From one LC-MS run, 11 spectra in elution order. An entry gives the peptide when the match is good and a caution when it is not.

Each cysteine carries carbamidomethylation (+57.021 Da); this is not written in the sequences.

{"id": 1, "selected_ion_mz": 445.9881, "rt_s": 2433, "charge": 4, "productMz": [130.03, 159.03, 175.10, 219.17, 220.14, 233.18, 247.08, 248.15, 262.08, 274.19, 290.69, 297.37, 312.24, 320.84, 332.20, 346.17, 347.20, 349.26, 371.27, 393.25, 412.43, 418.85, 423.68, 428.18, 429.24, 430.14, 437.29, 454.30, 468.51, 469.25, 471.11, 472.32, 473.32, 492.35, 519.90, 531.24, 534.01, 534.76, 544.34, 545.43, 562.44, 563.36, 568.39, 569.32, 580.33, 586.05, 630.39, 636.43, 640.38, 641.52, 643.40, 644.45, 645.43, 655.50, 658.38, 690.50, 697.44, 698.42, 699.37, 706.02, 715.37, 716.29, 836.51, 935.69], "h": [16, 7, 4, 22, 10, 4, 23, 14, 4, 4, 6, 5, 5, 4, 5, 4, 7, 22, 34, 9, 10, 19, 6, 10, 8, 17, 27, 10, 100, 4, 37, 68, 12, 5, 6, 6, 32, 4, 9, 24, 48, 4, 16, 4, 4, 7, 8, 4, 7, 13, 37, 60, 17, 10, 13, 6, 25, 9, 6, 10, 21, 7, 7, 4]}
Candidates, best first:
1. RVHVTGADVMGWTPVR (99%)
Precursor mass error: +1.7 ppm
Matched intensity: 53%
Cleavages seen: 11 of 15
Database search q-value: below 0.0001
Measured neutral mass: 1779.923 Da
Marked peaks: y1 175.10 | y2 274.19 | y3 371.27 | y4 472.32 | y5 658.38 | y6 715.37 | b3 393.25 | b4 492.35 | b4++ 247.08 | b5++ 297.37 | b8 836.51 | b8++ 418.85 | b9 935.69 | b9++ 468.51 | b10++ 534.01 | b11++ 562.44 | b12++ 655.50 | b12+++ 437.29 | b13++ 706.02 | b13+++ 471.11 | y4-H2O 454.30 | y5-H2O 640.38 | W immonium 159.03 | y6 isotope 716.29

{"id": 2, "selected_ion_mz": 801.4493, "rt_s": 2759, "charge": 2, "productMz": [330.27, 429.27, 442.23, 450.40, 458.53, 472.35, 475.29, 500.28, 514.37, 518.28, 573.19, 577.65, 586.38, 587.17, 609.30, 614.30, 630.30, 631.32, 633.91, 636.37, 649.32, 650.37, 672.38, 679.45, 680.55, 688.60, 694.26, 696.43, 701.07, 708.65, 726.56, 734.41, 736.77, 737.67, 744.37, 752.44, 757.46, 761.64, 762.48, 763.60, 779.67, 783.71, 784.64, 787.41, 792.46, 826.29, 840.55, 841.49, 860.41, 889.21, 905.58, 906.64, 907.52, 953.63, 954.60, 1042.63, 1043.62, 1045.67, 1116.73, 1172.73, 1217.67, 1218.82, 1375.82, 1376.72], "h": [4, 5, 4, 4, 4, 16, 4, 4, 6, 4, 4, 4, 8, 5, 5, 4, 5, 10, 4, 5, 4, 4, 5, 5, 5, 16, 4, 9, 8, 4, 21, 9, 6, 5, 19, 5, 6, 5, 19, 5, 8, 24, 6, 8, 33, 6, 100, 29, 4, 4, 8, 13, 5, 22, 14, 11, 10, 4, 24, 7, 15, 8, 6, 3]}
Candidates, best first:
1. LLGTTYLPLGTTSHK (99%)
Precursor mass error: +1.0 ppm
Matched intensity: 49%
Cleavages seen: 7 of 14
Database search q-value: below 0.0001
Measured neutral mass: 1600.884 Da
Marked peaks: y4 472.35 | y6 630.30 | y8 840.55 | y9 953.63 | y10 1116.73 | y11 1217.67 | y13 1375.82 | y13++ 688.60 | b6 649.32 | b7 762.48 | b6-H2O 631.32 | precursor-H2O++ 792.46 | b7 isotope 763.60 | y8 isotope 841.49 | y11 isotope 1218.82 | y13 isotope 1376.72

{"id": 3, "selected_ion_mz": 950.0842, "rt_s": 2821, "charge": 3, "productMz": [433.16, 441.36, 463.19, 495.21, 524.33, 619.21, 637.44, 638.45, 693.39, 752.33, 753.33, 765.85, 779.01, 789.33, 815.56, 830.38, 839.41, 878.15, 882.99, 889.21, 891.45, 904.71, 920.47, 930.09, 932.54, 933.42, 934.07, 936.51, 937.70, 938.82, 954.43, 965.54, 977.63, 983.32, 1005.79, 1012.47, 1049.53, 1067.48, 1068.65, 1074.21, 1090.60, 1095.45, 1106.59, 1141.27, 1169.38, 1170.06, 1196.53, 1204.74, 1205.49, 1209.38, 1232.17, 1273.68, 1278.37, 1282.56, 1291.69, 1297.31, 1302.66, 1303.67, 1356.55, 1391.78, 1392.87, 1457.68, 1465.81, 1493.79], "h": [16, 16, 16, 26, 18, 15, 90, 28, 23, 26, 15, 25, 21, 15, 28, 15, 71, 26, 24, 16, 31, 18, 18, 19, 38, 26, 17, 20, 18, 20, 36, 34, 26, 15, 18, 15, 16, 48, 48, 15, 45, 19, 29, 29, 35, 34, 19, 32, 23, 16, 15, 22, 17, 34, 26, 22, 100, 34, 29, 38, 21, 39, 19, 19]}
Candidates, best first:
1. ALANAAGDSDHAPTVTCELDSDGFEER (99%)
Precursor mass error: +1.9 ppm
Matched intensity: 42%
Cleavages seen: 15 of 26
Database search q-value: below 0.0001
Measured neutral mass: 2847.231 Da
Marked peaks: y3 433.16 | y5 637.44 | y6 752.33 | y7 839.41 | y8 954.43 | y9 1067.48 | y10 1196.53 | y11 1356.55 | y12 1457.68 | y13++ 779.01 | y15++ 878.15 | y18+++ 693.39 | y21++ 1169.38 | y22++ 1204.74 | y24++ 1297.31 | b5 441.36 | b15 1391.78 | b18++ 891.45 | b20++ 1005.79 | b22++ 1106.59 | y5 isotope 638.45 | y6 isotope 753.33 | b15 isotope 1392.87

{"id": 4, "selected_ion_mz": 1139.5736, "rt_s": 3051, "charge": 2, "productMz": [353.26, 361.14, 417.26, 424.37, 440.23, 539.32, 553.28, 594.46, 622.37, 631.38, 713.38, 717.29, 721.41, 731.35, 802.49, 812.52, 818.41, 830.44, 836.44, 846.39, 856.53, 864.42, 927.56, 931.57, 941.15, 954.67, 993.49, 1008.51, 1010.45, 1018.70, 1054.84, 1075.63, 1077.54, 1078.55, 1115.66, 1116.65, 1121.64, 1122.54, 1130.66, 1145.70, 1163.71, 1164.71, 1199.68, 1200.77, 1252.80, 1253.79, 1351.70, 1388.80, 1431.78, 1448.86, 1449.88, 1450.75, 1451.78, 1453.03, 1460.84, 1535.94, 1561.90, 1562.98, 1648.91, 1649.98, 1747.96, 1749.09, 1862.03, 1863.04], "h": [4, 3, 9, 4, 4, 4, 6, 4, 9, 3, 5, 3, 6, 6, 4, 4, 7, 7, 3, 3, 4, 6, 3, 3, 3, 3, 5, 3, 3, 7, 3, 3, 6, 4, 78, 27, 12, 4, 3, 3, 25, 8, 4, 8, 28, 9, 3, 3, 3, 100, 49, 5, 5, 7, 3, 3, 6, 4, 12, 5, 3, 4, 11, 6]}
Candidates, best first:
1. VAAECVSLPVHPSLSQADLER (90%)
Precursor mass error: -4.2 ppm
Matched intensity: 78%
Cleavages seen: 14 of 20
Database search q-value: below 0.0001
Measured neutral mass: 2277.133 Da
Marked peaks: y3 417.26 | y6 731.35 | y7 818.41 | y8 931.57 | y9 1018.70 | y10 1115.66 | y11 1252.80 | y12 1351.70 | y13 1448.86 | y14 1561.90 | y15 1648.91 | y16 1747.96 | y17++ 954.67 | y19++ 1054.84 | b7 717.29 | b8 830.44 | b9 927.56 | b11 1163.71 | b14 1460.84 | b18 1862.03 | y6-H2O 713.38 | y13-NH3 1431.78 | b4-H2O 353.26 | b8-H2O 812.52 | b10-H2O 1008.51 | b11-H2O 1145.70 | a8 802.49 | precursor-H2O++ 1130.66 | y10 isotope 1116.65 | b11 isotope 1164.71 | y11 isotope 1253.79 | y13 isotope 1449.88 | y14 isotope 1562.98 | y15 isotope 1649.98 | y16 isotope 1749.09 | b18 isotope 1863.04

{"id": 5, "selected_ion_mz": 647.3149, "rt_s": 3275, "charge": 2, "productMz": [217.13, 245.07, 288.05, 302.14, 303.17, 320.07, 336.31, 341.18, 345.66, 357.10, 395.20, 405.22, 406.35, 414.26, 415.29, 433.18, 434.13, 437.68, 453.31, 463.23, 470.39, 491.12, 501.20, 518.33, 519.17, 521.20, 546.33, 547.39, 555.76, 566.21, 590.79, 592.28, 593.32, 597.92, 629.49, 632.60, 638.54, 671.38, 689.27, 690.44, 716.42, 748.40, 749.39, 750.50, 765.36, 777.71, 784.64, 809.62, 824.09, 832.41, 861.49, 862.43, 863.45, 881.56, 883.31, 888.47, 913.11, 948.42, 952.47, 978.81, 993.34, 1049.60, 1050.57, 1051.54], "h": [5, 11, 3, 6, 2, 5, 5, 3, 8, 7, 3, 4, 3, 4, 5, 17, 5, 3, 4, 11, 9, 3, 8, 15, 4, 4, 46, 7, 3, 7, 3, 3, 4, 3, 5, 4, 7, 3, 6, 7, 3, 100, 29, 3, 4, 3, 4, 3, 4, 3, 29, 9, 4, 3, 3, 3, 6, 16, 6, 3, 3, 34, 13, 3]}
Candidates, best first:
1. IMGMLPGMGQMK (99%)
Precursor mass error: +3.0 ppm
Matched intensity: 63%
Cleavages seen: 7 of 11
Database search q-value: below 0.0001
Measured neutral mass: 1292.615 Da
Marked peaks: y4 463.23 | y7 748.40 | y8 861.49 | y10 1049.60 | y11++ 590.79 | b2 245.07 | b3 302.14 | b4 433.18 | b5 546.33 | b9 888.47 | b4-H2O 415.29 | a2 217.13 | a4 405.22 | a5 518.33 | b4 isotope 434.13 | b5 isotope 547.39 | y7 isotope 749.39 | y8 isotope 862.43 | y10 isotope 1050.57

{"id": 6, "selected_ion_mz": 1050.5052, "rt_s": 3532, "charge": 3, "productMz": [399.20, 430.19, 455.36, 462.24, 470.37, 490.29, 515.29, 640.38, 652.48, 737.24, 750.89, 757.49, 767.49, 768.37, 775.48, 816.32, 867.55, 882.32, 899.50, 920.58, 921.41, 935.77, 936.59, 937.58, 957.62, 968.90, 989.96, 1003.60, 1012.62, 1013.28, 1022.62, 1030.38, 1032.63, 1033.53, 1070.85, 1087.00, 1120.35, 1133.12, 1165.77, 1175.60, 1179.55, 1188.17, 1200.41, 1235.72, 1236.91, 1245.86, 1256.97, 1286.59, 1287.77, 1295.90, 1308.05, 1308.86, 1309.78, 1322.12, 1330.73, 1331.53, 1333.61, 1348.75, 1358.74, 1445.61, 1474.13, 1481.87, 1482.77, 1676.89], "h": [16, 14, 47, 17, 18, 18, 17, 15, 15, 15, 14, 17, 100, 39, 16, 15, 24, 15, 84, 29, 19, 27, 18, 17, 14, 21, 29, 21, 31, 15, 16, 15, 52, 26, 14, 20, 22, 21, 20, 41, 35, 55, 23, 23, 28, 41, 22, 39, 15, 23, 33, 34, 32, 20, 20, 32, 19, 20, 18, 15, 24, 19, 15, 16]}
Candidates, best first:
1. GFGDIAVDSDNKYMYGIQYIGGW(ox)KPNPK (80%)
2. GFGDIAVDSDNKYMYGIQYIGGWKPNP(ox)K (5%)
3. something else (15%)
Measured neutral mass: 3148.494 Da
Marked peaks (top candidate): y4 455.36 | y8 899.50 | y9 1012.62 | y10 1175.60 | y11++ 652.48 | y17++ 1030.38 | y18++ 1087.00 | y20++ 1188.17 | y21++ 1245.86 | y23++ 1330.73 | b5 490.29 | b8 775.48 | b15 1676.89 | b16++ 867.55 | y6-H2O 767.49 | b14++ or b8-H2O 757.49 | y6-H2O isotope 768.37

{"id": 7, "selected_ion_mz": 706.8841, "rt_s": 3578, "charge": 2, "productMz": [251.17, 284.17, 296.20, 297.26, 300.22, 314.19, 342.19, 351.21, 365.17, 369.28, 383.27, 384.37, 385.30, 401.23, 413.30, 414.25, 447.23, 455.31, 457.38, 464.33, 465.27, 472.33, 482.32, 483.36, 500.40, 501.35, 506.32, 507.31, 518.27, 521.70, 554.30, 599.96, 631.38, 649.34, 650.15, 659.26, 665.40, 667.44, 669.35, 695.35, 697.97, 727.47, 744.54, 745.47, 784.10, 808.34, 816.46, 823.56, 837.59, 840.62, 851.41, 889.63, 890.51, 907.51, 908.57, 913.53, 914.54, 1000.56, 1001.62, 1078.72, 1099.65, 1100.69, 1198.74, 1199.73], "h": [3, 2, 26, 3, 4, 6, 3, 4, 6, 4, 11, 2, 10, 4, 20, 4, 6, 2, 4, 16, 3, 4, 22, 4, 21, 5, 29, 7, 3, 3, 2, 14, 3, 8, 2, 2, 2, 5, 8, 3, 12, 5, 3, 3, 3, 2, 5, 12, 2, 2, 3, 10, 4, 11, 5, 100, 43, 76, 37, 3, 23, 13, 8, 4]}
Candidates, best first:
1. ITVVSPFYPYAR (99%)
Precursor mass error: +2.6 ppm
Matched intensity: 78%
Cleavages seen: 7 of 11
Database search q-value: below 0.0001
Measured neutral mass: 1411.754 Da
Marked peaks: y4 506.32 | y5 669.35 | y6 816.46 | y7 913.53 | y7++ 457.38 | y8 1000.56 | y9 1099.65 | y10 1198.74 | y10++ 599.96 | b3 314.19 | b4 413.30 | b5 500.40 | b7 744.54 | b8 907.51 | b3-H2O 296.20 | b5-H2O 482.32 | b8-H2O 889.63 | a4 385.30 | a5 472.33 | precursor-H2O++ 697.97 | b4 isotope 414.25 | b5 isotope 501.35 | y4 isotope 507.31 | b8-H2O isotope 890.51 | b8 isotope 908.57 | y7 isotope 914.54 | y8 isotope 1001.62 | y9 isotope 1100.69 | y10 isotope 1199.73

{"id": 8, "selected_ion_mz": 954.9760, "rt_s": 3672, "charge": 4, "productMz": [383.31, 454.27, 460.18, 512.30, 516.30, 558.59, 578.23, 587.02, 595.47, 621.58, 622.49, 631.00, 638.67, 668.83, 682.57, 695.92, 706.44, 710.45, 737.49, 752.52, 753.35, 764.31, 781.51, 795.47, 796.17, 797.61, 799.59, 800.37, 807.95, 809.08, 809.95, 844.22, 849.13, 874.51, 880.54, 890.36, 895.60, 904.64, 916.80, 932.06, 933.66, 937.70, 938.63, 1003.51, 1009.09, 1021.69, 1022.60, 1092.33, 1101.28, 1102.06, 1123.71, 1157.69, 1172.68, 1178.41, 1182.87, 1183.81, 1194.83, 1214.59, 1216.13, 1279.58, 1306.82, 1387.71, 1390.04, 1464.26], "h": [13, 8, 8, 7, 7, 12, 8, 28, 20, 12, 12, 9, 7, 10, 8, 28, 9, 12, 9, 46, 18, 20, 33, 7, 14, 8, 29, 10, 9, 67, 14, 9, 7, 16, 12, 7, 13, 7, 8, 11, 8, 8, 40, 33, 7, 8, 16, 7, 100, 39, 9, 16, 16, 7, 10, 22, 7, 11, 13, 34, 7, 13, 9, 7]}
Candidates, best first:
1. NGVHTLDHEWAENLPVTFAAEVVDEPGNHIPRPR (99%)
Precursor mass error: -0.5 ppm
Matched intensity: 43%
Cleavages seen: 12 of 33
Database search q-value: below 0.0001
Measured neutral mass: 3815.875 Da
Marked peaks: y10 1172.68 | y10++ 587.02 | y14++ 807.95 | y20++ 1101.28 | y22++ 1214.59 | y23++ 1279.58 | b6 622.49 | b7 737.49 | b8 874.51 | b9 1003.51 | b10++ 595.47 | b11++ 631.00 | b13++ 752.52 | b14++ 809.08 | b25++ 1387.71 | y21++ or b21-H2O++ 1157.69 | b22++ or y32+++ 1216.13

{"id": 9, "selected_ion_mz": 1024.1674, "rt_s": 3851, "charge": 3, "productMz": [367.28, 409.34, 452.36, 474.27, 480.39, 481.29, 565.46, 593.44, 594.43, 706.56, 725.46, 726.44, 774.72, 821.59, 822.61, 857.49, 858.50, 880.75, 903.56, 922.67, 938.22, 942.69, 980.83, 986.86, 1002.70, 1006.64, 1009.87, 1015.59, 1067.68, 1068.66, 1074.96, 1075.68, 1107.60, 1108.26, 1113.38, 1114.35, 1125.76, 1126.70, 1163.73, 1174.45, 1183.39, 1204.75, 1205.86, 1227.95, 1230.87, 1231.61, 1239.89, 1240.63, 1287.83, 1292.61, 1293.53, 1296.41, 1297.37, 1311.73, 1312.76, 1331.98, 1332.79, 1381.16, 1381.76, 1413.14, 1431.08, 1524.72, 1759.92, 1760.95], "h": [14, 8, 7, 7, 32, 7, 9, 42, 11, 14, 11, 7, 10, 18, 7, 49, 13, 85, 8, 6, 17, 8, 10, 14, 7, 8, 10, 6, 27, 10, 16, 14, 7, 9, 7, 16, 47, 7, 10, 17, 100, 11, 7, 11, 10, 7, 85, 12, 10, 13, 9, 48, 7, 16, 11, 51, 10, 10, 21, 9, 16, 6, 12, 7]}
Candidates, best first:
1. IPVVAILDTNCDPDEVDHPIPGNDDAIR (99%)
Precursor mass error: +2.9 ppm
Matched intensity: 75%
Cleavages seen: 16 of 27
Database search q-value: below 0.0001
Measured neutral mass: 3069.480 Da
Marked peaks: y4 474.27 | y8 857.49 | y10 1067.68 | y11 1204.75 | y14++ 774.72 | y16 1759.92 | y16++ 880.75 | y17++ 938.22 | y19++ 1074.96 | y20++ 1125.76 | y21++ 1183.39 | y22++ 1239.89 | y23++ 1296.41 | y24++ 1331.98 | y25++ 1381.16 | y26++ 1431.08 | y27+++ 986.86 | b4 409.34 | b5 480.39 | b6 593.44 | b7 706.56 | b8 821.59 | b9 922.67 | b12 1311.73 | b18++ 1002.70 | b20++ 1107.60 | a5 452.36 | a6 565.46 | b5 isotope 481.29 | b6 isotope 594.43 | b8 isotope 822.61 | y8 isotope 858.50 | y10 isotope 1068.66 | y11 isotope 1205.86 | b12 isotope 1312.76 | y16 isotope 1760.95

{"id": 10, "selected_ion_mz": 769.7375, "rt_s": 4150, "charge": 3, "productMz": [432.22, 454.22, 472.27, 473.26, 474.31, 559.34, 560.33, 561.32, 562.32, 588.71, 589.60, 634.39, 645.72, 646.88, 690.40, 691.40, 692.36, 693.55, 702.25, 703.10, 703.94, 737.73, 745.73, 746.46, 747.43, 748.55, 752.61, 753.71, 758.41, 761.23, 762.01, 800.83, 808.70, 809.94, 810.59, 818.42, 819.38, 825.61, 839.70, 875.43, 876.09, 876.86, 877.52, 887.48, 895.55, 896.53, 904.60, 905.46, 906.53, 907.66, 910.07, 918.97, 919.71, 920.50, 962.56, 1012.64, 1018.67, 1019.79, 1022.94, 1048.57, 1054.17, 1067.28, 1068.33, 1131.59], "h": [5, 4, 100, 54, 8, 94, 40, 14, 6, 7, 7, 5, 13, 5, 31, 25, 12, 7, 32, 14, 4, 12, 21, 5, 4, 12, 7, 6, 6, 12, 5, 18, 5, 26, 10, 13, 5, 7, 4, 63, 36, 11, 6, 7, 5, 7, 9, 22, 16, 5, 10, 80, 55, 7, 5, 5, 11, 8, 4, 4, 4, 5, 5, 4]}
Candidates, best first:
1. VHHFLGLDVSAILSQMSPAER (99%)
Precursor mass error: +2.8 ppm
Matched intensity: 56%
Cleavages seen: 9 of 20
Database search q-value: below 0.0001
Measured neutral mass: 2306.191 Da
Marked peaks: y4 472.27 | y5 559.34 | y6 690.40 | y7 818.42 | y8 905.46 | y10 1131.59 | y14++ 752.61 | b5 634.39 | b13++ 702.25 | b14++ 745.73 | b15++ 809.94 | b16++ 875.43 | b17++ 918.97 | b20++ 1067.28 | y8-H2O 887.48 | y12++ or b12++ 645.72 | b9 or y9 1018.67 | y5 isotope 560.33 | y7 isotope 819.38 | y8 isotope 906.53

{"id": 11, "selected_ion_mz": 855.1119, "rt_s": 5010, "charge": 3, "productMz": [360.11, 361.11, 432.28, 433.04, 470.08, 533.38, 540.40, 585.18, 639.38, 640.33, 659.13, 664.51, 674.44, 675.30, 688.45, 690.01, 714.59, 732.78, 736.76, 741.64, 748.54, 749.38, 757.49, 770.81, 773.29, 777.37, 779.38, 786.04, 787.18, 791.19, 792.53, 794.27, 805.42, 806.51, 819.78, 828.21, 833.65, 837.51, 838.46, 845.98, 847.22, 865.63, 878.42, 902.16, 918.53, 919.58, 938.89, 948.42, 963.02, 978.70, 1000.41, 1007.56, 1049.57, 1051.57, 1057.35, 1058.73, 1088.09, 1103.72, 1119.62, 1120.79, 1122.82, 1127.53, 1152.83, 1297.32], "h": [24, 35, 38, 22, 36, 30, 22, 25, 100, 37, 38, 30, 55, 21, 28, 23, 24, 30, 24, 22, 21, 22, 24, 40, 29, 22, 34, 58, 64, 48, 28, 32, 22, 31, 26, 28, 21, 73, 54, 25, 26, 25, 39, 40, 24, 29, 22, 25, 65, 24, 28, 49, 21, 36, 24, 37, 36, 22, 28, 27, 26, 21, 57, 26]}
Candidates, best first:
1. VIIAIEPQEPGFGYEFVNAVTGGR (90%)
Precursor mass error: +0.8 ppm
Matched intensity: 19%
Cleavages seen: 5 of 23
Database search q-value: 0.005
Measured neutral mass: 2562.314 Da
Marked peaks: y7 674.44 | y8 773.29 | y10 1049.57 | y15++ 786.04 | y18++ 963.02 | b6 639.38 | y21++ or a11 1119.62 | b6 isotope 640.33 | y7 isotope 675.30

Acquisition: Sampled organism(s): Cutibacterium granulosum DSM 20700. Digestion protease: trypsin. Data were collected with CID fragmentation on Orbitrap Fusion Lumos. MS2 resolution: low (0.5 m/z tolerance).